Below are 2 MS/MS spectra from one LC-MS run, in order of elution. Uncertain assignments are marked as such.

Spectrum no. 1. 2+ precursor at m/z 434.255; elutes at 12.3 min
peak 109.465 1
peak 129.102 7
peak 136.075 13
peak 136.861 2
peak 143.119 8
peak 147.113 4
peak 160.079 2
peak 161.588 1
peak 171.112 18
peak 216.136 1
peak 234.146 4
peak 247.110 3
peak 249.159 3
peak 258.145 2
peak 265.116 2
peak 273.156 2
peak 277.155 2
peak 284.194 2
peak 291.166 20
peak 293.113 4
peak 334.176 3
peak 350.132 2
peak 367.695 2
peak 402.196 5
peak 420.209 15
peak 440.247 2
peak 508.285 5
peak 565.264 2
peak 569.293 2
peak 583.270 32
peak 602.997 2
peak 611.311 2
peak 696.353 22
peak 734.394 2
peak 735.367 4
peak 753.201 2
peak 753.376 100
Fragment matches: -
ID: unassigned
Seems to contain ions of: IGLYEGSK/2 at m/z 433.73, with y1+ 147.113, b2+ 171.112, y2+ 234.146, b3+ 284.194, y3+ 291.166, y4+ 420.209, y5+ 583.270, y6+ 696.353, y7+ 753.376

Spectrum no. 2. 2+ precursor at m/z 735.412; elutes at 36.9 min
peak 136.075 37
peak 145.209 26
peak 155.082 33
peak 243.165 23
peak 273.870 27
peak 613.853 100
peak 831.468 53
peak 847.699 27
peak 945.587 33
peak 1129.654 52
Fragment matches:
831.468: y7+
1129.654: y10+ +GQI
613.853: y11++ +P
155.082: b2-H2O+
ID: ATAPGQITLEDILK, 0.60

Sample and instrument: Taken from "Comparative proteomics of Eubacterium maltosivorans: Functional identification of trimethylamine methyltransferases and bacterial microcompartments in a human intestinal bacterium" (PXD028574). Derived from Eubacterium maltosivorans. Eubacterium maltosivorans, a human gut bacterium, was grown on different quaternary amines (carnitine, choline, betaine) and a further condition to identify proteins such as trimethylamine methyltransferases and bacterial microcompartment proteins involved in their degradation. Each condition was done in two biological replicates and analysed by shotgun proteomics. Conditions of this sample: material: cells; medium: basal medium with 2.5 g/L peptone and 2.5 g/L yeast extract; time: late exponential phase. Proteolysis was carried out with trypsin. Instrument: Orbitrap Exploris 480, HCD.